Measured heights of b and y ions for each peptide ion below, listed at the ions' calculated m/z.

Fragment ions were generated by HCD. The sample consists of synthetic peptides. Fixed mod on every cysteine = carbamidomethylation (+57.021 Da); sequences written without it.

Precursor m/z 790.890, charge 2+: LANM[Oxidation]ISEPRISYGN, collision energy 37
"133.06","14" <y_1>
"185.13","25" <b_2>
"190.08","11" <y_2>
"299.17","61" <b_3>
"353.15","5" <y_3>
"440.18","2" <y_4>
"446.21","32" <b_4>
"553.26","2" <y_5>
"559.29","1" <b_5>
"709.36","3" <y_6>
"806.42","100" <y_7>
"935.46","13" <y_8>
"1022.49","73" <y_9>
"1135.57","29" <y_10>
"1282.61","2" <y_11>

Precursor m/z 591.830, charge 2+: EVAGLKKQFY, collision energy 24
"229.12","39" <b_2>
"300.16","7" <b_3>
"357.18","4" <b_4>
"442.26","13" <y_7(2+)>
"470.26","8" <b_5>
"477.77","100" <y_8(2+)>
"527.31","37" <y_9(2+)>
"585.30","22" <y_4>
"713.40","26" <y_5>
"826.48","11" <y_6>
"883.50","37" <y_7>
"954.54","90" <y_8>

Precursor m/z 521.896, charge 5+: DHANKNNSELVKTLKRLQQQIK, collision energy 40
"147.11","49" <y_1>
"253.09","100" <b_2>
"260.20","20" <y_2>
"324.13","32" <b_3>
"340.66","5" <b_6(2+)>
"419.27","6" <y_10(3+)>
"438.17","16" <b_4>
"505.72","13" <b_9(2+)>
"521.33","15" <y_8(2+)>
"562.26","5" <b_10(2+)>
"566.27","5" <b_5>
"577.87","19" <y_9(2+)>
"628.40","54" <y_10(2+)>
"644.37","6" <y_5>
"692.44","36" <y_11(2+)>
"741.98","17" <y_12(2+)>
"798.52","10" <y_13(2+)>
"863.04","5" <y_14(2+)>
"1010.43","6" <b_9>

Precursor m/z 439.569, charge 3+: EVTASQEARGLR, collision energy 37
"175.12","42" <y_1>
"229.12","6" <b_2>
"286.68","29" <y_5(2+)>
"288.20","2" <y_2>
"345.22","13" <y_3>
"351.21","6" <y_6(2+)>
"415.24","15" <y_7(2+)>
"458.75","100" <y_8(2+)>
"494.27","72" <y_9(2+)>
"544.79","85" <y_10(2+)>
"594.33","3" <y_11(2+)>
"745.34","2" <b_7>
"916.50","2" <y_8>

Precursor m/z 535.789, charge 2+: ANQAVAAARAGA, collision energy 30
"147.08","9" <y_2>
"186.09","11" <b_2>
"218.11","3" <y_3>
"314.15","28" <b_3>
"374.21","6" <y_4>
"385.18","27" <b_4>
"443.25","3" <y_10(2+)>
"445.25","18" <y_5>
"484.25","8" <b_5>
"516.29","34" <y_6>
"555.29","3" <b_6>
"587.33","100" <y_7>
"686.39","65" <y_8>
"757.43","47" <y_9>
"853.46","2" <b_9>
"885.49","9" <y_10>

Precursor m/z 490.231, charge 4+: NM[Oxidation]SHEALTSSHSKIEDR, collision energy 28
"175.12","8" <y_1>
"262.09","9" <b_2>
"290.15","9" <y_2>
"308.11","6" <b_5(2+)>
"343.63","8" <b_6(2+)>
"353.51","6" <y_9(3+)>
"374.20","6" <y_6(2+)>
"387.19","16" <y_10(3+)>
"419.19","4" <y_3>
"424.89","4" <y_11(3+)>
"442.73","11" <y_7(2+)>
"486.25","21" <y_8(2+)>
"529.76","55" <y_9(2+)>
"532.27","9" <y_4>
"537.27","9" <y_14(3+)>
"566.28","46" <y_15(3+)>
"580.29","100" <y_10(2+)>
"615.29","24" <y_16(3+)>
"636.83","24" <y_11(2+)>
"660.37","5" <y_5>
"672.35","16" <y_12(2+)>
"686.26","10" <b_6>
"736.87","10" <y_13(2+)>
"747.40","10" <y_6>
"799.34","4" <b_7>

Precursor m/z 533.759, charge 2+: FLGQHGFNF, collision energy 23
"166.09","35" <y_1>
"261.16","54" <b_2>
"280.13","25" <y_2>
"318.18","3" <b_3>
"403.68","4" <y_7(2+)>
"427.20","1" <y_3>
"446.24","2" <b_4>
"451.22","37" <b_8(2+)>
"460.22","12" <y_8(2+)>
"484.22","2" <y_4>
"583.30","6" <b_5>
"621.28","7" <y_5>
"640.32","3" <b_6>
"749.34","1" <y_6>
"787.39","23" <b_7>
"806.36","100" <y_7>
"901.43","27" <b_8>
"919.44","12" <y_8>

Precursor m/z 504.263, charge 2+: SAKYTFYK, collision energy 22
"147.11","24" <y_1>
"159.08","16" <b_2>
"287.17","8" <b_3>
"310.18","14" <y_2>
"425.23","100" <y_6(2+)>
"450.23","12" <b_4>
"457.24","4" <y_3>
"460.75","23" <y_7(2+)>
"551.28","3" <b_5>
"558.29","19" <y_4>
"698.35","17" <b_6>
"721.36","77" <y_5>
"849.45","44" <y_6>
"861.41","24" <b_7>

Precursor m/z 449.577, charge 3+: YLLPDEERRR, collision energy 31
"175.12","25" <y_1>
"244.16","4" <y_3(2+)>
"277.15","29" <b_2>
"308.69","5" <y_4(2+)>
"373.21","16" <y_5(2+)>
"430.72","5" <y_6(2+)>
"479.25","84" <y_7(2+)>
"487.32","2" <y_3>
"535.79","100" <y_8(2+)>
"592.33","40" <y_9(2+)>